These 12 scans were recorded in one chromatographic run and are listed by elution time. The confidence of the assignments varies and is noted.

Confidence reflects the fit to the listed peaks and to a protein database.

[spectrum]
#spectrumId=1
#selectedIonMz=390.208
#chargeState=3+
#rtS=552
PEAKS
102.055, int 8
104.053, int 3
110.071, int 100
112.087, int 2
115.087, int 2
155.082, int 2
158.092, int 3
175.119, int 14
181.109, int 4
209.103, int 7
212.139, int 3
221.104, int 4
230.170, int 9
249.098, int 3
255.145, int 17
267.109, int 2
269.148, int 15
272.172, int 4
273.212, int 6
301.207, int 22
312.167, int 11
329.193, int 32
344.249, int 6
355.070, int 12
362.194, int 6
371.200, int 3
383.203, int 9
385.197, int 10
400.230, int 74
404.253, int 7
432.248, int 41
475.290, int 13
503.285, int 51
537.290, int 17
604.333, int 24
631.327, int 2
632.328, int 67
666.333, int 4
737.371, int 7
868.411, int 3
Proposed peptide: [+229.1629]-AMAEHAGPR - 99%
Monoisotopic mass: 1167.6022 Da
Fragment assignments: 175.12 is y1 +R; 272.17 is y2 +P; 329.19 is y3 +G; 400.23 is y4 +A; 537.29 is y5 +H; 269.15 is y5(2+); 666.33 is y6 +E; 737.37 is y7 +A; 868.41 is y8 +M; 301.21 is b1 +[+229.1629]-A; 432.25 is b2 +M; 503.29 is b3 +A; 632.33 is b4 +E; 385.20 is b5(2+) +H; 158.09 is y1-NH3; 255.15 is y2-NH3; 312.17 is y3-NH3; 383.20 is y4-NH3; 273.21 is a1; 404.25 is a2; 475.29 is a3; 604.33 is a4; 155.08 is internal GP; 181.11 is internal HA-CO; 209.10 is internal HA; 249.10 is internal EH-H2O; 267.11 is internal EH; 102.06 is Imm-E; 104.05 is Imm-M; 110.07 is Imm-H; 112.09 is Imm-R-NH3; 230.17 is cleaved tag

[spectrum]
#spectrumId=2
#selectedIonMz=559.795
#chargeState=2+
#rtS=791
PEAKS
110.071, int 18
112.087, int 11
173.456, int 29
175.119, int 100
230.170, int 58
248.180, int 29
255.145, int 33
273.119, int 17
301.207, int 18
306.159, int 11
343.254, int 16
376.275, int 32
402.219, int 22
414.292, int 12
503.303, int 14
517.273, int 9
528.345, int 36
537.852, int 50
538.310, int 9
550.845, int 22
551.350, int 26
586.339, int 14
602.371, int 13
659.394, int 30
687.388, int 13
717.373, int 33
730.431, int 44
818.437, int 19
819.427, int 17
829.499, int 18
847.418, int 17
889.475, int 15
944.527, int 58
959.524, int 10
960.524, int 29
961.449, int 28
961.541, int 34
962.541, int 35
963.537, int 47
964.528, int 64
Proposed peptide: [+229.1629]-GDLATC[+57.0215]PR - 99%
Monoisotopic mass: 1117.5753 Da
Fragment assignments: 175.12 is y1 +R; 717.37 is y6; 402.22 is b2 +[+229.1629]-GD; 586.34 is b4 +LA; 687.39 is b5 +T; 847.42 is b6 +C[+57.0215]; 255.15 is y2-NH3; 819.43 is a6; 112.09 is Imm-R-NH3; 230.17 is cleaved tag
Probably co-isolated: [+229.1629]-ATTVGAVDR, 2+, precursor 559.82. Ions: 503.30 is b3; 517.27 is y5; 602.37 is b4; 659.39 is b5; 730.43 is b6; 818.44 is y8; 829.50 is b7; 944.53 is b8

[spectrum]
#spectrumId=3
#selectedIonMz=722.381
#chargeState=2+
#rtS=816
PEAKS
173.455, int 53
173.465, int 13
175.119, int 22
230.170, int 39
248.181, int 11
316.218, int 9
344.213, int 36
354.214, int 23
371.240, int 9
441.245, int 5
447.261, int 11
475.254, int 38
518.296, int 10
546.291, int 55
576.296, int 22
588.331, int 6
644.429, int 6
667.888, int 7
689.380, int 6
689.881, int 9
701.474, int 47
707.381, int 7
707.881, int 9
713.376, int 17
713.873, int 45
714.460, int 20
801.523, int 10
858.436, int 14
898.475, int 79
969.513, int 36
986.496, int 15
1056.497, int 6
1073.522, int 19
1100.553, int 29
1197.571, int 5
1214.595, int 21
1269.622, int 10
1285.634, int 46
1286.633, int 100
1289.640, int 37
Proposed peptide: [+229.1629]-NMAPSQQSPVR - 99%
Monoisotopic mass: 1442.7503 Da
Fragment assignments: 175.12 is y1 +R; 371.24 is y3 +PV; 898.48 is y8; 969.51 is y9 +A; 1100.55 is y10 +M; 344.21 is b1 +[+229.1629]-N; 475.25 is b2 +M; 546.29 is b3 +A; 858.44 is b6 +PSQ; 986.50 is b7 +Q; 1073.52 is b8 +S; 354.21 is y3-NH3; 441.25 is y4-NH3; 1056.50 is b8-NH3; 316.22 is a1; 447.26 is a2; 518.30 is a3; 713.38 is parent-H2O(2+); 713.87 is parent-NH3(2+); 230.17 is cleaved tag

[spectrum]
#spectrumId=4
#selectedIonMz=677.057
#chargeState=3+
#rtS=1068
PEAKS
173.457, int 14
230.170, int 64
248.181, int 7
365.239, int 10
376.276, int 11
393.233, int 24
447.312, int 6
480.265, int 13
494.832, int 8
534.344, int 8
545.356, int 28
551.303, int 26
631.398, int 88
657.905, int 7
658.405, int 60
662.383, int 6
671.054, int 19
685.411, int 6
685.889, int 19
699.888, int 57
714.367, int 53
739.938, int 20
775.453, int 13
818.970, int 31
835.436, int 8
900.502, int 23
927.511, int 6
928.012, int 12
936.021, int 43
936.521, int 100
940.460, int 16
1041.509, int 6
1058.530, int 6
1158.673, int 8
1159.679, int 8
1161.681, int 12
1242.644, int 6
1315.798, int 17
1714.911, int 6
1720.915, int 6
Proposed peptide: [+229.1629]-YSAYPETK[+229.1629]PSAK[+229.1629] - 99%
Monoisotopic mass: 2028.1500 Da
Fragment assignments: 376.28 is y1 +K[+229.1629]; 447.31 is y2 +A; 534.34 is y3 +S; 631.40 is y4 +P; 494.83 is y5(2+) +K[+229.1629]; 545.36 is y6(2+) +T; 1315.80 is y8 +PE; 658.41 is y8(2+); 739.94 is y9(2+) +Y; 775.45 is y10(2+) +A; 818.97 is y11(2+) +S; 393.23 is b1 +[+229.1629]-Y; 480.27 is b2 +S; 551.30 is b3 +A; 714.37 is b4 +Y; 940.46 is b6 +PE; 1041.51 is b7 +T; 699.89 is b8(2+) +K[+229.1629]; 365.24 is a1; 671.05 is parent-H2O(3+); 685.41 is internal PETK[+229.1629]; 230.17 is cleaved tag

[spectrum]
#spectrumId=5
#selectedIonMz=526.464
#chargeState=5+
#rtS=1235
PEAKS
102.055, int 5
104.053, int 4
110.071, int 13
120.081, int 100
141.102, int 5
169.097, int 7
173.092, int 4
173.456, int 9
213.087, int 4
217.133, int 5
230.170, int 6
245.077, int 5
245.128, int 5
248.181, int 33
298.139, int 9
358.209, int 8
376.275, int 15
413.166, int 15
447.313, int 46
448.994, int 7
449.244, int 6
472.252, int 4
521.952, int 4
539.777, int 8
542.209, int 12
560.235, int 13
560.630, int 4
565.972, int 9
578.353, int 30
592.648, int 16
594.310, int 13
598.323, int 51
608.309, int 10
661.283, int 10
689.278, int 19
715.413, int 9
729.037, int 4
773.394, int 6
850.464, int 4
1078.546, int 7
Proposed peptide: [+229.1629]-FPAEDEFPDLSAHNNHMAK[+229.1629] - 90%
Monoisotopic mass: 2627.2844 Da
Fragment assignments: 376.28 is y1 +K[+229.1629]; 447.31 is y2 +A; 578.35 is y3 +M; 715.41 is y4 +H; 358.21 is y4(2+); 472.25 is y6(2+) +NN; 773.39 is y12-H2O(2+); 141.10 is internal PA-CO; 169.10 is internal PA; 213.09 is internal PD; 217.13 is internal FP-CO; 245.08 is internal ED; 245.13 is internal FP; 298.14 is internal PAE; 413.17 is internal PAED; 542.21 is internal PAEDE; 689.28 is internal PAEDEF; 102.06 is Imm-E; 104.05 is Imm-M; 110.07 is Imm-H; 120.08 is Imm-F; 230.17 is cleaved tag

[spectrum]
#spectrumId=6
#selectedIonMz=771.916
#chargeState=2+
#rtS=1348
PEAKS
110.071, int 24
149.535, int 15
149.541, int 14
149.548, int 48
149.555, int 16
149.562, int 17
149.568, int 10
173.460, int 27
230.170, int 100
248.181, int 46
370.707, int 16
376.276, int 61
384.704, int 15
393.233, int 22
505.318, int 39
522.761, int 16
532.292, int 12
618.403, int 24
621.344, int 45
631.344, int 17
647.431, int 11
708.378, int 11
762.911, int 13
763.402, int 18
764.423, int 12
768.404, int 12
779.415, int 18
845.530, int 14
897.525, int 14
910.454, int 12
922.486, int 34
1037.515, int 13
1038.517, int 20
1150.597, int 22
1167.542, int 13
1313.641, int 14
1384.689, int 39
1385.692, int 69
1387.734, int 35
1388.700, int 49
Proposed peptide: [+229.1629]-YLDSAMQEK[+229.1629] - 99%
Monoisotopic mass: 1541.8165 Da
Fragment assignments: 376.28 is y1 +K[+229.1629]; 505.32 is y2 +E; 764.42 is y4 +MQ; 922.49 is y6 +SA; 1037.52 is y7 +D; 1150.60 is y8 +L; 393.23 is b1 +[+229.1629]-Y; 621.34 is b3 +LD; 708.38 is b4 +S; 779.42 is b5 +A; 910.45 is b6 +M; 1038.52 is b7 +Q; 762.91 is parent-H2O(2+); 763.40 is parent-NH3(2+); 230.17 is cleaved tag

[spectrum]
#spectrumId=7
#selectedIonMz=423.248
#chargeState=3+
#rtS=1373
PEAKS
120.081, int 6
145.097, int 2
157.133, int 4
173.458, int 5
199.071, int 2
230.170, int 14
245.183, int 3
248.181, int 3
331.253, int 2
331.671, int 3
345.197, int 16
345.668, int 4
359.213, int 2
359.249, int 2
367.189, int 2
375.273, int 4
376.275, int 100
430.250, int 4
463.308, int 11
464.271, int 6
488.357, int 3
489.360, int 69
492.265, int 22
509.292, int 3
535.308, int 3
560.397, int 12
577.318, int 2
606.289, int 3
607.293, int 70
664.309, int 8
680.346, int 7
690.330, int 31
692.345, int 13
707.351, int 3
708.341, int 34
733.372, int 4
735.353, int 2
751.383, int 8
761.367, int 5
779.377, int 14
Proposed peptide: [+229.1629]-DFDTALK[+229.1629] - 98%
Monoisotopic mass: 1266.7225 Da
Fragment assignments: 376.28 is y1 +K[+229.1629]; 489.36 is y2 +L; 245.18 is y2(2+); 560.40 is y3 +A; 345.20 is b1 +[+229.1629]-D; 492.27 is b2 +F; 607.29 is b3 +D; 708.34 is b4 +T; 779.38 is b5 +A; 359.25 is y1-NH3; 690.33 is b4-H2O; 761.37 is b5-H2O; 464.27 is a2; 680.35 is a4; 751.38 is a5; 120.08 is Imm-F; 230.17 is cleaved tag

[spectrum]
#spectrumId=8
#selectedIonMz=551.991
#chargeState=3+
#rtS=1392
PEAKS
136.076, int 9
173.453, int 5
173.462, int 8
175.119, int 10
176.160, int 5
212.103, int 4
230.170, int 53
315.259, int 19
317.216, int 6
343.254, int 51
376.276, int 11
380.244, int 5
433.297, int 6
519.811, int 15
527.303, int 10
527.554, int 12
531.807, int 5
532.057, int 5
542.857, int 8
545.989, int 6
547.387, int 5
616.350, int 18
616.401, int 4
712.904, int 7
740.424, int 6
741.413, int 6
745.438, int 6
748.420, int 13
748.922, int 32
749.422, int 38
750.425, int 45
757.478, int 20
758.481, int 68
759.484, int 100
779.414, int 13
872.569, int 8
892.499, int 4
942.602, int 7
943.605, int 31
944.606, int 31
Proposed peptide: [+229.1629]-GLSEYLETK[+229.1629]R - 90%
Monoisotopic mass: 1652.9503 Da
Fragment assignments: 175.12 is y1 +R; 317.22 is y3(2+) +TK[+229.1629]; 519.81 is y6(2+) +YLE; 616.35 is b4; 779.41 is b5 +Y; 892.50 is b6 +L; 740.42 is b9(2+) +ETK[+229.1629]; 616.40 is y3-NH3; 745.44 is y4-NH3; 545.99 is parent-H2O(3+); 136.08 is Imm-Y; 230.17 is cleaved tag

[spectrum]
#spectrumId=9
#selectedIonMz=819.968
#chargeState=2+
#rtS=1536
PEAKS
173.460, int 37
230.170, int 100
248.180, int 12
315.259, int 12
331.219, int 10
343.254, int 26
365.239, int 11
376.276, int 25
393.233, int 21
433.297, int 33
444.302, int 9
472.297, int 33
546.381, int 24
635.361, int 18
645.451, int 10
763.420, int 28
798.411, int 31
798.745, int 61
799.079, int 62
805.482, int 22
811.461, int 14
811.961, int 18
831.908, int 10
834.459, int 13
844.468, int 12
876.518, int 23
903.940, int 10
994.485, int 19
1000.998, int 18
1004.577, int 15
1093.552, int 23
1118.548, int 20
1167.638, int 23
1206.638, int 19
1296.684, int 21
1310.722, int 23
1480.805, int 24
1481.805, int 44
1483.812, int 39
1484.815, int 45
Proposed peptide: [+229.1629]-LEYQAC[+57.0215]VLGK[+229.1629] - 99%
Monoisotopic mass: 1637.9217 Da
Fragment assignments: 376.28 is y1 +K[+229.1629]; 433.30 is y2 +G; 546.38 is y3 +L; 645.45 is y4 +V; 805.48 is y5 +C[+57.0215]; 876.52 is y6 +A; 1004.58 is y7 +Q; 1167.64 is y8 +Y; 1296.68 is y9 +E; 343.25 is b1 +[+229.1629]-L; 472.30 is b2 +E; 635.36 is b3 +Y; 763.42 is b4 +Q; 834.46 is b5 +A; 994.49 is b6 +C[+57.0215]; 1093.55 is b7 +V; 1206.64 is b8 +L; 315.26 is a1; 444.30 is a2; 811.46 is parent-NH3(2+); 230.17 is cleaved tag; 811.96 is parent-NH3(2+) 13C

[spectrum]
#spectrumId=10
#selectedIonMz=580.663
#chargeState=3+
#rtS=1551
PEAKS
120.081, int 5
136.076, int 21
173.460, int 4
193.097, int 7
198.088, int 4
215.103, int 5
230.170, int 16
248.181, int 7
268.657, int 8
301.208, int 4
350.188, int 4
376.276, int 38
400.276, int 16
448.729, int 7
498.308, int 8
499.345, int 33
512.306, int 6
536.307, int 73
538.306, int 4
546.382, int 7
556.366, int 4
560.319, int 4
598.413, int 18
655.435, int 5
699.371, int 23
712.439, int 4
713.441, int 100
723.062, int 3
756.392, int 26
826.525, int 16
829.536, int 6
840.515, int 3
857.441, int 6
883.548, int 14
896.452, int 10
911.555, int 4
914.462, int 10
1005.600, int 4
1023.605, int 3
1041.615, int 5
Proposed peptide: [+229.1629]-AVVVDLGTGYC[+57.0215]K[+229.1629] - 99%
Monoisotopic mass: 1738.9693 Da
Fragment assignments: 376.28 is y1 +K[+229.1629]; 536.31 is y2 +C[+57.0215]; 268.66 is y2(2+); 699.37 is y3 +Y; 350.19 is y3(2+); 756.39 is y4 +G; 857.44 is y5 +T; 914.46 is y6 +G; 301.21 is b1 +[+229.1629]-A; 400.28 is b2 +V; 499.35 is b3 +V; 598.41 is b4 +V; 713.44 is b5 +D; 826.53 is b6 +L; 883.55 is b7 +G; 1041.62 is b9 +TG; 896.45 is y6-H2O; 448.73 is y6-H2O(2+); 1023.61 is b9-H2O; 215.10 is internal VD; 136.08 is Imm-Y; 230.17 is cleaved tag

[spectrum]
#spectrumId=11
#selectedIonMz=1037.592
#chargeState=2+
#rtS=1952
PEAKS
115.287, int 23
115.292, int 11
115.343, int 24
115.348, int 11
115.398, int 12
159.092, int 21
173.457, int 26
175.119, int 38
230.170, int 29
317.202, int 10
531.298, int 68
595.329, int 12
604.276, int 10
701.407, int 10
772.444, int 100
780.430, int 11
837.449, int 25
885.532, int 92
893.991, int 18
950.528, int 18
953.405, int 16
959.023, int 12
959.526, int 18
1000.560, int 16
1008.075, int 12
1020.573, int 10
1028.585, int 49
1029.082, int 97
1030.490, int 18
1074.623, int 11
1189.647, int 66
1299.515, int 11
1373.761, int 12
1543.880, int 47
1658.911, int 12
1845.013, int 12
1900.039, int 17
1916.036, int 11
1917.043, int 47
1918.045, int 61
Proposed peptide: [+229.1629]-VSAVEVWGK[+229.1629]EENLR - 45%; or [+229.1629]-SVNGK[+229.1629]EDAIWNLLR as its M+1 isotope - 15%
Different peptides fit this precursor.
Fragment assignments, taking the likeliest candidate: 175.12 is y1 +R; 531.30 is y4 +ENL; 1074.62 is y7 +GK[+229.1629]E; 1658.91 is y12; 1000.56 is b7; 1543.88 is b10 +GK[+229.1629]E; 772.44 is b10(2+); 893.99 is b12(2+) +EN; 1900.04 is b13 +L; 950.53 is b13(2+); 1028.59 is parent-H2O(2+); 1029.08 is parent-NH3(2+); 159.09 is Imm-W; 230.17 is cleaved tag

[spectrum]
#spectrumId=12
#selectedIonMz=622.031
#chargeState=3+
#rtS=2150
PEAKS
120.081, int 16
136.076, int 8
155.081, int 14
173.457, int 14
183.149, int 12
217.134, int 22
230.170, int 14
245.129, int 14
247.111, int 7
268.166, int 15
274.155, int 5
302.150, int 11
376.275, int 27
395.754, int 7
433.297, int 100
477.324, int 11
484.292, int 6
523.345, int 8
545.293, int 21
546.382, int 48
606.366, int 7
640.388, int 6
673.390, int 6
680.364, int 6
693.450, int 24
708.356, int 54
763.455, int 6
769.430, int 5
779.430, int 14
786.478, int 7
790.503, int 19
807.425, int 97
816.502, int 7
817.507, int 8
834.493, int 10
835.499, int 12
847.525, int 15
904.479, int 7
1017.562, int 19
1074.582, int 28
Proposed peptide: [+229.1629]-WEYVPLGPFLGK[+229.1629] - 99%
Monoisotopic mass: 1863.0700 Da
Fragment assignments: 376.28 is y1 +K[+229.1629]; 433.30 is y2 +G; 546.38 is y3 +L; 693.45 is y4 +F; 790.50 is y5 +P; 395.75 is y5(2+); 847.53 is y6 +G; 545.29 is b2 +[+229.1629]-WE; 708.36 is b3 +Y; 807.43 is b4 +V; 904.48 is b5 +P; 1017.56 is b6 +L; 1074.58 is b7 +G; 680.36 is a3; 779.43 is a4; 155.08 is internal GP; 217.13 is internal PF-CO; 245.13 is internal PF; 268.17 is internal PLG; 302.15 is internal GPF; 120.08 is Imm-F; 136.08 is Imm-Y; 230.17 is cleaved tag

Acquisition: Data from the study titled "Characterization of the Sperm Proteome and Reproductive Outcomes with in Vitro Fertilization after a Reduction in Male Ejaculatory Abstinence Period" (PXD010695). Species of origin: Homo sapiens. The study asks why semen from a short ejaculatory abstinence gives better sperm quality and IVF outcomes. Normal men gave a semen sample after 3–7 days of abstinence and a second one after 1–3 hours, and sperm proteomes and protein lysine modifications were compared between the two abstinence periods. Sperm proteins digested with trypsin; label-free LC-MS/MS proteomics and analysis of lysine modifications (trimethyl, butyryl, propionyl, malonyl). Sample conditions: material: sperm from semen; clinical group: normal. Digestion enzyme: trypsin. Peptides were fragmented with HCD and the spectra were recorded on Orbitrap Fusion.